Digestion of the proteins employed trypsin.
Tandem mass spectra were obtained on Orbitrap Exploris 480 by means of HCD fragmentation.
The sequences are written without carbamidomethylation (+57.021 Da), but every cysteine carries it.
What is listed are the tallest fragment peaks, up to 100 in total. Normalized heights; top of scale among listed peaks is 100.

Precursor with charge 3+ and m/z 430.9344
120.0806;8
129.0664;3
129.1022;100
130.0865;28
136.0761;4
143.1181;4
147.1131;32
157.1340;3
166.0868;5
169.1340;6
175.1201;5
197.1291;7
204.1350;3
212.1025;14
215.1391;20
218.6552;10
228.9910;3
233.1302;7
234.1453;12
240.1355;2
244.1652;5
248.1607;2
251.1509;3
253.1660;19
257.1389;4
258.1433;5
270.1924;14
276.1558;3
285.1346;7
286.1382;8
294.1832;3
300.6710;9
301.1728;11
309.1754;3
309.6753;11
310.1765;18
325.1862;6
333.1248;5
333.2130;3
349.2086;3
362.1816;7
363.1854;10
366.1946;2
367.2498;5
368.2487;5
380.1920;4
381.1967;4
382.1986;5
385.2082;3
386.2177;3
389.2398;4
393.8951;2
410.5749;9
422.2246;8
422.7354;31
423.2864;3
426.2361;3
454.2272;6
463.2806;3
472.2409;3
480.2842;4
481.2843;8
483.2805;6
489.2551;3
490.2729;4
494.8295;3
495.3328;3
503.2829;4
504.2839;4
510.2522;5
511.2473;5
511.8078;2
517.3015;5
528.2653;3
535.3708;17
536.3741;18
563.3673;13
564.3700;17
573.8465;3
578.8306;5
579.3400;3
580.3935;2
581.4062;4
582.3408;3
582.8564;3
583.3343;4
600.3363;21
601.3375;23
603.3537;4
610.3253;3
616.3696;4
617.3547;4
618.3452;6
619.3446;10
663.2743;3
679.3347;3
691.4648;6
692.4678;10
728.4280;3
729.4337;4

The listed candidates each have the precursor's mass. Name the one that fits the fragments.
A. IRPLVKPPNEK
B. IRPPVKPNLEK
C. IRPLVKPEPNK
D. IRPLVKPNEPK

The answer is B. b and y ions that find a matching peak: 4 for A, 11 for B, 3 for C and 4 for D.

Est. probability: 0.99
Peak identities:
129.10,y1-H2O
147.11,y1
130.09,y1-NH3
600.34,y5
253.17,b2-NH3
535.37,a5
270.19,b2
563.37,b5
300.67,y5 2+
454.23,int PNLE
691.46,b6
325.19,int PNL
367.25,b3
258.14,y2-H2O
175.12,b3-H2O 2+
389.24,y3
503.28,y4
276.16,y2
294.18,int PPV
728.43,y6